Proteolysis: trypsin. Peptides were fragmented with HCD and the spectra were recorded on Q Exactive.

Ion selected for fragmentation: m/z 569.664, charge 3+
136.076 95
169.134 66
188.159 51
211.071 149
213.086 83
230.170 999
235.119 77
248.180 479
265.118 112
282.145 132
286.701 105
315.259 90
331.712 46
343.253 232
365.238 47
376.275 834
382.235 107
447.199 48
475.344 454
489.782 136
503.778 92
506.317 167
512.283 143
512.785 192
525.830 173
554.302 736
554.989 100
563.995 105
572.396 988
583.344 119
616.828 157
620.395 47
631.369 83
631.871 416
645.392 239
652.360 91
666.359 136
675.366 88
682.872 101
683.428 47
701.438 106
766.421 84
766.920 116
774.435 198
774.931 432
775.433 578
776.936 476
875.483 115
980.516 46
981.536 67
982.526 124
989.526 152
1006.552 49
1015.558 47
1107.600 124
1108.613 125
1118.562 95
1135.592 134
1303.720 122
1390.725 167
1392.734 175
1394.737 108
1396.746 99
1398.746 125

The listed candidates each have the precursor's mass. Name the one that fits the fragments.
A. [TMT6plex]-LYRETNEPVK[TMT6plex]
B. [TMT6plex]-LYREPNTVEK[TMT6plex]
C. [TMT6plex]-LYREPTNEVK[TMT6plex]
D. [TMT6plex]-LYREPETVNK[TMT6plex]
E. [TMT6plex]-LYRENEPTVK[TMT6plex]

A = [TMT6plex]-LYRETNEPVK[TMT6plex]. The b and y ion matches total 14 for A, 6 for B, 8 for C, 6 for D and 8 for E.

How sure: 0.99
Ions assigned:
m/z 136.076: Imm-Y
m/z 230.170: cleaved tag
m/z 286.701: y3^2+
m/z 315.259: a1
m/z 331.712: b3^2+
m/z 343.253: b1
m/z 376.275: y1
m/z 475.344: y2
m/z 503.778: b6^2+
m/z 506.317: b2
m/z 563.995: precursor-NH3^3+
m/z 572.396: y3
m/z 616.828: b8^2+
m/z 645.392: b3-NH3
m/z 666.359: b9^2+
m/z 682.872: y9^2+
m/z 683.428: y4-H2O
m/z 701.438: y4
m/z 774.435: b4-NH3
m/z 875.483: b5-NH3
m/z 989.526: b6-NH3
m/z 1006.552: b6
m/z 1107.600: a7
m/z 1108.613: a7 13C
m/z 1118.562: b7-NH3
m/z 1135.592: b7